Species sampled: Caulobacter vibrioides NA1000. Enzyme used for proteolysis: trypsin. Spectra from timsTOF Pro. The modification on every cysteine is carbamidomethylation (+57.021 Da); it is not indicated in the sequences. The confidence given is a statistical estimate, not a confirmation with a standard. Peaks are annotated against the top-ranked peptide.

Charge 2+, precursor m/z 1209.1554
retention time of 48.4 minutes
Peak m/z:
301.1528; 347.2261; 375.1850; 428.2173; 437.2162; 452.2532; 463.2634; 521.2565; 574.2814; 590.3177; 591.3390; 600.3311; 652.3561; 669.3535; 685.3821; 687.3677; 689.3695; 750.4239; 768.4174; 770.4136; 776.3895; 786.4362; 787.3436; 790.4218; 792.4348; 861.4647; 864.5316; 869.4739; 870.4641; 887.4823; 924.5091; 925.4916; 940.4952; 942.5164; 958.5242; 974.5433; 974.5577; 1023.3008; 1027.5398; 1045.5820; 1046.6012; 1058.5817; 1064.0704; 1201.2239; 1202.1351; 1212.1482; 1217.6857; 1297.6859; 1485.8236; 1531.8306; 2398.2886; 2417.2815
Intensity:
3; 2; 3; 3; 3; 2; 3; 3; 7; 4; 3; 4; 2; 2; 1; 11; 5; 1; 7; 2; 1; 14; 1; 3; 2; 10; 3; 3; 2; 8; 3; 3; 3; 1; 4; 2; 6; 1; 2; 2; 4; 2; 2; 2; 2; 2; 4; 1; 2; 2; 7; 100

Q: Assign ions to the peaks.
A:
mz,ion
301.15,int. QAT
347.23,y3
375.19,b4
428.22,b5-H2O
574.28,b7
590.32,y5
600.33,y12-H2O 2+
669.35,b8-H2O
687.37,b8
689.37,y6
768.42,b9-H2O
786.44,b9
790.42,y7
861.46,y8
869.47,b10-H2O
887.48,b10
940.50,b11-H2O
958.52,b11
974.56,y9
1045.58,y10
1064.07,y22-NH3 2+
1217.69,y12
2417.28,parent

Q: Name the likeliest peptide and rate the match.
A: SSVTAGALVTANQATALATVQDLSK, 99%